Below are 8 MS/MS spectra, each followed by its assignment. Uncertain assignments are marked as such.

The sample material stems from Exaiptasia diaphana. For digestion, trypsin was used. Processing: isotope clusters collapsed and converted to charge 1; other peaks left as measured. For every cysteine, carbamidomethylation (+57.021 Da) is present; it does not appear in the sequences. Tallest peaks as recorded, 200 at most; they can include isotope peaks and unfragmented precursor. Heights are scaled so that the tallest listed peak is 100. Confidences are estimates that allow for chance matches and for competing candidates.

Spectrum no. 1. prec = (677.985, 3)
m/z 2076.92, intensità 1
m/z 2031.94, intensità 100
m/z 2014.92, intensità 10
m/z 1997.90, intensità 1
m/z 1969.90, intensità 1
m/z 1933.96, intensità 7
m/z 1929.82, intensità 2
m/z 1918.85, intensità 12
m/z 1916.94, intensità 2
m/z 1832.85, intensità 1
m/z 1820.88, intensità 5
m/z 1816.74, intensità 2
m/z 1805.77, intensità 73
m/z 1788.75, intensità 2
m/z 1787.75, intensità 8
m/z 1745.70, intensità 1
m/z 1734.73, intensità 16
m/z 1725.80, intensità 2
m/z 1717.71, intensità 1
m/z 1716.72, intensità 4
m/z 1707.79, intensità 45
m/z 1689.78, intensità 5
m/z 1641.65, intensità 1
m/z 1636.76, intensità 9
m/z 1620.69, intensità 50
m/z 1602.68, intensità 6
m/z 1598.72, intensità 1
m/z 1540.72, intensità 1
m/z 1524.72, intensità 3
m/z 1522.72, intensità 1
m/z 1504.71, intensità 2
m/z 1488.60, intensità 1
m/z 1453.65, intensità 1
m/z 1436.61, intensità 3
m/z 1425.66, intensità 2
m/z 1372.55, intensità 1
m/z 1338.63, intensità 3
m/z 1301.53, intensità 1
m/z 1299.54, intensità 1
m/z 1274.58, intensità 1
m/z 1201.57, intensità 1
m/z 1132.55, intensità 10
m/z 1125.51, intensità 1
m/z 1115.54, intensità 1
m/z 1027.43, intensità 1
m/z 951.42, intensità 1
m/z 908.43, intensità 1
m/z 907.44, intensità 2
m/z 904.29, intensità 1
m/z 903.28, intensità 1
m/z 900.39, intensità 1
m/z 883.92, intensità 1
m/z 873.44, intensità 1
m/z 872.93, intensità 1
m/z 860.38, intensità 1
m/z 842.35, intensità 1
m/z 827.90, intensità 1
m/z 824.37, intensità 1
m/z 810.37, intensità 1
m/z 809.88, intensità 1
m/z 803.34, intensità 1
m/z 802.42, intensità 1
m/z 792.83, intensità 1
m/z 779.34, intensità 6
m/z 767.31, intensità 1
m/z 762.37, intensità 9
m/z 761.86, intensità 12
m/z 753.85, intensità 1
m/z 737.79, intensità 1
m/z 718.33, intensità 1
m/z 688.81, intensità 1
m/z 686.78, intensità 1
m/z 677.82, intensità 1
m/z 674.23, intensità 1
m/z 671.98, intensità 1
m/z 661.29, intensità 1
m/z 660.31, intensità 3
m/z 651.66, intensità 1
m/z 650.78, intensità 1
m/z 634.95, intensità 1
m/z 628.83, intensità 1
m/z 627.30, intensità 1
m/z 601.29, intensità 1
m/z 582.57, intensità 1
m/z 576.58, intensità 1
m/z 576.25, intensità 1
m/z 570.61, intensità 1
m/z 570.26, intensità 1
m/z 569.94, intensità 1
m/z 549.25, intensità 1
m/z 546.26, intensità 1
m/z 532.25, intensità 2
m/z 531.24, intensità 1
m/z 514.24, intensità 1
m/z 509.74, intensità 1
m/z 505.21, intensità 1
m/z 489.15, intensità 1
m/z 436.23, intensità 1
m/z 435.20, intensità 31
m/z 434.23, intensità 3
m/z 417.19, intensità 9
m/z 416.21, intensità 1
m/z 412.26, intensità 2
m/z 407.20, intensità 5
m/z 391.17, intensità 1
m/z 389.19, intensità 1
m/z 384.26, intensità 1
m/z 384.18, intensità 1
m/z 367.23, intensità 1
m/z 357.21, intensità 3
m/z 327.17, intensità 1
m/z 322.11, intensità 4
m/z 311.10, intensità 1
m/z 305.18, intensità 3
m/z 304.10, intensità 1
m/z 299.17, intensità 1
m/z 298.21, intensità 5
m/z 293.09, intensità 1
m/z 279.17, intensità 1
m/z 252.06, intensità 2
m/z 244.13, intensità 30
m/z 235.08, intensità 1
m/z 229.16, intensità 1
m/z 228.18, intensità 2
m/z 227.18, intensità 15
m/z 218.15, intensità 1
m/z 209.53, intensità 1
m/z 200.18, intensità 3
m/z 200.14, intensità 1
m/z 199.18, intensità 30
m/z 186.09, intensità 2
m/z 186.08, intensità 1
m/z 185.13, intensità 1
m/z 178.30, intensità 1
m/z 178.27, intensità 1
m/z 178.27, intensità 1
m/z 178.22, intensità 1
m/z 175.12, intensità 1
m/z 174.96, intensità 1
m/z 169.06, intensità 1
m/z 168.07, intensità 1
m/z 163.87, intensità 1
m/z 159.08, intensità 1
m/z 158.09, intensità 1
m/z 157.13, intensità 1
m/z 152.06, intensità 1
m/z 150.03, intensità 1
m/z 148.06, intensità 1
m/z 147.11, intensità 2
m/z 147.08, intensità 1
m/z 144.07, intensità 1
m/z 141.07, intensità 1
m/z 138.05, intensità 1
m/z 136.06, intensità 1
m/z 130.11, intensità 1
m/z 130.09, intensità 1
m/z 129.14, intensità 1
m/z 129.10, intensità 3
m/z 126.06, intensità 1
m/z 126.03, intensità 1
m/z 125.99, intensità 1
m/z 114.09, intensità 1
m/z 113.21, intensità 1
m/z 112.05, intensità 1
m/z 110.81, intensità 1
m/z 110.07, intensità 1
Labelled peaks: none made
Candidates, best first: no peptide assigned

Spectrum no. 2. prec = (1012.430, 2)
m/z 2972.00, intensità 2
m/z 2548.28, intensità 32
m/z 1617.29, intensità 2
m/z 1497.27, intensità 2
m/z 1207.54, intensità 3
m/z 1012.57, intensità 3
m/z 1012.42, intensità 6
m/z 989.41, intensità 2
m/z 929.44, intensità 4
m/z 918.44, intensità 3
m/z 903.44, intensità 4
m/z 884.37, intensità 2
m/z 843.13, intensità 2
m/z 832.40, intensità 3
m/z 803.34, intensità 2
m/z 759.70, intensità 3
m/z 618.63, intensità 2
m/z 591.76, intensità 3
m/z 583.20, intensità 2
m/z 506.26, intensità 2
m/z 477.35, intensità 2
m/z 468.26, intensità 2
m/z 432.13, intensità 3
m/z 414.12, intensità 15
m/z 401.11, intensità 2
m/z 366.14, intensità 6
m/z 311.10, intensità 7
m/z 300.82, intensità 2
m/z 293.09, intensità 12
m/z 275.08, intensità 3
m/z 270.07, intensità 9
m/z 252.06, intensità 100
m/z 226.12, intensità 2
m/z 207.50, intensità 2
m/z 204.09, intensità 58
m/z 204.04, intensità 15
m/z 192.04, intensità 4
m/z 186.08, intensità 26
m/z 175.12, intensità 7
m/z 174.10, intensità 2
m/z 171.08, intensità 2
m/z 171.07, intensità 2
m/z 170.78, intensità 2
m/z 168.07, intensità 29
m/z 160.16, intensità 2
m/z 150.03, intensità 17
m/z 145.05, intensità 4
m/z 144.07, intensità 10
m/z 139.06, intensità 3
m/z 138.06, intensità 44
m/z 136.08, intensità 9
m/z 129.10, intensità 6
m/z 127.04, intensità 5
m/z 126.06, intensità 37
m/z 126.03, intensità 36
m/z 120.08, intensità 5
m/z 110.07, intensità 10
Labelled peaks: none made
Candidates, best first: no reliable match

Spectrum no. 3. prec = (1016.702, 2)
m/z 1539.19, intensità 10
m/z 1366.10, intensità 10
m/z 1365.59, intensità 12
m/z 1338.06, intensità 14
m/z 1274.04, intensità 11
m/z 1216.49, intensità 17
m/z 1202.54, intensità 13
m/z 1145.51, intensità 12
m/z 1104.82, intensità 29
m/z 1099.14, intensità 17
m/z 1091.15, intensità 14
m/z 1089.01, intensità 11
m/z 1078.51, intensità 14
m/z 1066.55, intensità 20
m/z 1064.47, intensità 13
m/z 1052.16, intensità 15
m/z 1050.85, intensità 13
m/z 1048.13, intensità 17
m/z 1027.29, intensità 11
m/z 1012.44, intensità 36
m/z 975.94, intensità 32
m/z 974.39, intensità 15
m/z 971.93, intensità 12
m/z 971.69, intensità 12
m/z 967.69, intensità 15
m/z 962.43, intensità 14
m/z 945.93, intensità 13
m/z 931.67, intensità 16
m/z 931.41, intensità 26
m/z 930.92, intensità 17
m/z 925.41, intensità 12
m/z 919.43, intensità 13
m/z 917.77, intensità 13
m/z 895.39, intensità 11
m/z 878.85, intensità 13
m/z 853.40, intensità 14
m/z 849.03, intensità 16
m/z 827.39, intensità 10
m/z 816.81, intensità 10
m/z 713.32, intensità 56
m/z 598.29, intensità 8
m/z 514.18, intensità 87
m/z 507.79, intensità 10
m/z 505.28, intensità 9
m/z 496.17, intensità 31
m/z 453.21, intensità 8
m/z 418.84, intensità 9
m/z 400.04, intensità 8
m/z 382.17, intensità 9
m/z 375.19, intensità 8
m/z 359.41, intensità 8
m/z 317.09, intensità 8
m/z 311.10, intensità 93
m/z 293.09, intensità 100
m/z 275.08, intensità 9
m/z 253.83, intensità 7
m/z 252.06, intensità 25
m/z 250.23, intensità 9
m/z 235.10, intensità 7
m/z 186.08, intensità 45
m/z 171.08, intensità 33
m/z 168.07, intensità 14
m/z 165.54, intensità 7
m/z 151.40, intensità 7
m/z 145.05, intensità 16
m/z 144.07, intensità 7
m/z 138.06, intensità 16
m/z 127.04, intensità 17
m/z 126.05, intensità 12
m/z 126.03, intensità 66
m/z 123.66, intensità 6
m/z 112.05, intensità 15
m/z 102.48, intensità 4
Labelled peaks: none made
Candidates, best first: unknown

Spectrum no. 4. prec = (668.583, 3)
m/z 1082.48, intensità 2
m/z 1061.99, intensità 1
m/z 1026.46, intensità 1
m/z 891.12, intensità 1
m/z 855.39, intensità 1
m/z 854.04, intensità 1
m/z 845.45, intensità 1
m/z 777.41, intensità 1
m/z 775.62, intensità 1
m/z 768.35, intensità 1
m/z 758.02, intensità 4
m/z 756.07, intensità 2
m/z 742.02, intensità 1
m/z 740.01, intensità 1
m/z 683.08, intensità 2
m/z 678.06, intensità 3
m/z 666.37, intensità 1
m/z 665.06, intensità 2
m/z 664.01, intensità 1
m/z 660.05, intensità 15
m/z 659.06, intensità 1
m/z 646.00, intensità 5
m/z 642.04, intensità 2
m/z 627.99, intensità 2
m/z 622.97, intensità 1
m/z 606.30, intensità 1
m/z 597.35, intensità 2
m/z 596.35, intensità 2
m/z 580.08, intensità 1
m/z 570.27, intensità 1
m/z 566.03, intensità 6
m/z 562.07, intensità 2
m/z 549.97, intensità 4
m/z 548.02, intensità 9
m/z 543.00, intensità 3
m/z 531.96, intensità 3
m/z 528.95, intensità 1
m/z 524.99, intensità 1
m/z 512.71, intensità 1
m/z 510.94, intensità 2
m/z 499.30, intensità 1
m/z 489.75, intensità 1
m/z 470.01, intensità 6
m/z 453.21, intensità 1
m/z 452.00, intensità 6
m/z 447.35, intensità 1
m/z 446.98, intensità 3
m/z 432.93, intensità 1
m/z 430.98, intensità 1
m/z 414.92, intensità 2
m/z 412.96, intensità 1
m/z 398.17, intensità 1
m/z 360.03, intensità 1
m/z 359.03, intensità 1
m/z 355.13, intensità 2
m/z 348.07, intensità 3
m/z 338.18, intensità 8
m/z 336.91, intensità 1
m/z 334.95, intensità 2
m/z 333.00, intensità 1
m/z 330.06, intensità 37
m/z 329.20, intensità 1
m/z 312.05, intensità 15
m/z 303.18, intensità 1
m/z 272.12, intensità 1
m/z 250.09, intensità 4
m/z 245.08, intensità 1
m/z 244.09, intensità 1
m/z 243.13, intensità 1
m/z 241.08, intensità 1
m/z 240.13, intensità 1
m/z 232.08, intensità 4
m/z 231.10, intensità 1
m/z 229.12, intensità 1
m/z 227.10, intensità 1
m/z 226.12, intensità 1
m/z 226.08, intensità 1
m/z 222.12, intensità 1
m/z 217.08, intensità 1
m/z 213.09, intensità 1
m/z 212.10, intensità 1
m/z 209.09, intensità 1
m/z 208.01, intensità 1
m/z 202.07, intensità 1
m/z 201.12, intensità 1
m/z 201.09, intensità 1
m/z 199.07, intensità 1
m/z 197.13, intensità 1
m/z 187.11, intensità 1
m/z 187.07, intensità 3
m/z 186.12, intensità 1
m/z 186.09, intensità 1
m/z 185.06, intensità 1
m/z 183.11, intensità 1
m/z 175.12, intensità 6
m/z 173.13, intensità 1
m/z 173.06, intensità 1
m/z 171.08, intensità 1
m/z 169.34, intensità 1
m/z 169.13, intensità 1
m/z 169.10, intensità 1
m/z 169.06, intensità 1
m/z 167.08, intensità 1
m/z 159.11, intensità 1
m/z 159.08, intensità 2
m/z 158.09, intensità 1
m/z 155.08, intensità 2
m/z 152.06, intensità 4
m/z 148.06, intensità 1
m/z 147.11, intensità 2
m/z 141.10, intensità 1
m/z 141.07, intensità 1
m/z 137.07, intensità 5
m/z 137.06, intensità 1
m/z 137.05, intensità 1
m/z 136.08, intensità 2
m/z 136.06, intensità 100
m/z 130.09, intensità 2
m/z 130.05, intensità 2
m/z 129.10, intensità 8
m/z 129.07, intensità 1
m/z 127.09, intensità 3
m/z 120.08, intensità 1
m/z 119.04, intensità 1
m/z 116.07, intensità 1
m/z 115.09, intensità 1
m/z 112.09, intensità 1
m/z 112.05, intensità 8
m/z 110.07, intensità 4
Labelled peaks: none made
Candidates, best first: no reliable match

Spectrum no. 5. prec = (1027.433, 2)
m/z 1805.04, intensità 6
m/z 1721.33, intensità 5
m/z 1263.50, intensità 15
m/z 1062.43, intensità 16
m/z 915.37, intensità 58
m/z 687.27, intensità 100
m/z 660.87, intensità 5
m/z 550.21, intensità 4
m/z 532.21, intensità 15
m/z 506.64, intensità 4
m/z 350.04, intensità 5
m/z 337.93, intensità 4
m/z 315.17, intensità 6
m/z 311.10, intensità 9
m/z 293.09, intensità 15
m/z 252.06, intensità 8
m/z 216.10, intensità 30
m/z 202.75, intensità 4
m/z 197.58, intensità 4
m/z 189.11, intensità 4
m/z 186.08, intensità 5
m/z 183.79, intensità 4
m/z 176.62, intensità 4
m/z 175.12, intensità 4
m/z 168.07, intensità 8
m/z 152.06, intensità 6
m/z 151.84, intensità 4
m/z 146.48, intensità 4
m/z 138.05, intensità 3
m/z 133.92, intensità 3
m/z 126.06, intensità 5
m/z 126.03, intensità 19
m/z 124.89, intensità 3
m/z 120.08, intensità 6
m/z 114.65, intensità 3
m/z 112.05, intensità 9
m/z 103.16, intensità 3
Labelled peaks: 120.08 imm. F, 216.10 b2+, 315.17 b3+, 532.21 internal-PGFDD, 687.27 y6+, 915.37 y8+, 1062.43 y9+, 1263.50 y11+
Candidates, best first:
1. SQVEEFASNFPMPGFDDH - 90%
PTMs: none
Calculated monoisotopic mass: 2052.8524 Da
Explained intensity: 60%
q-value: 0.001
Order not fixed by the main ion series: S1-Q2, E4-A7, S8-N9, P11-M12, P13-H18

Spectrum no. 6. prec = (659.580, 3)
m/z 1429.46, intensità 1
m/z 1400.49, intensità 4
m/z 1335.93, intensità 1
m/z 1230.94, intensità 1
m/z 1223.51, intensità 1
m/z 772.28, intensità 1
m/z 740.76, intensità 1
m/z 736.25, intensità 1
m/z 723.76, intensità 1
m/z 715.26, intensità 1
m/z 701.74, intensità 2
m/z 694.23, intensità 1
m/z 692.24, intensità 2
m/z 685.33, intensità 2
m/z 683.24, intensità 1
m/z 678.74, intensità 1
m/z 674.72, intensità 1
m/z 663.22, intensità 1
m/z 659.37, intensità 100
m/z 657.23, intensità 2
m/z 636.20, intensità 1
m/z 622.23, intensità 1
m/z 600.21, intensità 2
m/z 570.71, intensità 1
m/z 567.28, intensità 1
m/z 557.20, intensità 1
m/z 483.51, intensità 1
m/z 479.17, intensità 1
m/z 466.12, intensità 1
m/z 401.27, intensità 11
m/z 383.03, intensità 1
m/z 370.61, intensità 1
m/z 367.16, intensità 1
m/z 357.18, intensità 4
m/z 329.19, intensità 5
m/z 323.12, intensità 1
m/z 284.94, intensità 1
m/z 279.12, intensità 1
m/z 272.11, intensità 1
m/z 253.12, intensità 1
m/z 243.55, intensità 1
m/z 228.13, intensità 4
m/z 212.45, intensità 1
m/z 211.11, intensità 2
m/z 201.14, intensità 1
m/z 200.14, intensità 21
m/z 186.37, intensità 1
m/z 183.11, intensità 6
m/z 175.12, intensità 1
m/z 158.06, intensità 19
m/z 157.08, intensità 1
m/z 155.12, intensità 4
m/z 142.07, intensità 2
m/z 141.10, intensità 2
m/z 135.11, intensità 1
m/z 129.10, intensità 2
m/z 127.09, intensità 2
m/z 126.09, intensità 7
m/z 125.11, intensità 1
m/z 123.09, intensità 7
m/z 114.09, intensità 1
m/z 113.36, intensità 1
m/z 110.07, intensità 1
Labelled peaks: none made
Candidates, best first: unassigned

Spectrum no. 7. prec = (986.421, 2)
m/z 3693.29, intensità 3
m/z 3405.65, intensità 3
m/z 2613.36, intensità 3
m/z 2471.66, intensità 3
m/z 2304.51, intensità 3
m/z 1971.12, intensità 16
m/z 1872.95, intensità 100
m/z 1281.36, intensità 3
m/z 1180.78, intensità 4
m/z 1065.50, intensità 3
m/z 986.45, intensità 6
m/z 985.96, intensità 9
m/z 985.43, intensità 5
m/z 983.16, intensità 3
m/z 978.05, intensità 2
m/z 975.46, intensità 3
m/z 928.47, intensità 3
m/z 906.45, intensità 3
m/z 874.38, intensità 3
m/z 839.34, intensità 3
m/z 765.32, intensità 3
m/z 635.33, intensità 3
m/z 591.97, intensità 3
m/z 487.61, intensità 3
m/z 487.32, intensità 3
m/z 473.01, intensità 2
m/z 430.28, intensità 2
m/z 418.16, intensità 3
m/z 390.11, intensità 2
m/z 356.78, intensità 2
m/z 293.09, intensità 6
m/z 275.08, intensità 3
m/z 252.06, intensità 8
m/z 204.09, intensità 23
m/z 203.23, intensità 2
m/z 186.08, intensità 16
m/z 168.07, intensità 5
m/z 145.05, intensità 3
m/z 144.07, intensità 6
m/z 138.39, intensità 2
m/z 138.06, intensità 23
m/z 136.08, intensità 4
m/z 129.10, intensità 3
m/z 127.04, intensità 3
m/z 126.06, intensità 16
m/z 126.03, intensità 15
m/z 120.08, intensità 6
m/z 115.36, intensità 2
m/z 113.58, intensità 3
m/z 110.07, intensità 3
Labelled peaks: none made
Candidates, best first: not identified

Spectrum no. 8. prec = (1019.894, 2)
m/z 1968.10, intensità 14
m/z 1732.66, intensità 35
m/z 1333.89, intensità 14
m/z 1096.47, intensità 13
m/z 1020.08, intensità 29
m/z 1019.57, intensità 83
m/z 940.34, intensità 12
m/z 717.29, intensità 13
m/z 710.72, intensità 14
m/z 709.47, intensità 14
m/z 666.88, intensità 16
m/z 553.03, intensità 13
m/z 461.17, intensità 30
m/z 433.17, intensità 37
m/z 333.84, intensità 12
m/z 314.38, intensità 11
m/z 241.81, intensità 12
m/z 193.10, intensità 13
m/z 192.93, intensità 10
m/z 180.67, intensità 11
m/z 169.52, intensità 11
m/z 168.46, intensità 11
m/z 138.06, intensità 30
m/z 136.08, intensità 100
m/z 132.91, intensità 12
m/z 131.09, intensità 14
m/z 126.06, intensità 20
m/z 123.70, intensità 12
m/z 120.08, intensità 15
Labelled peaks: none made
Candidates, best first: no confident match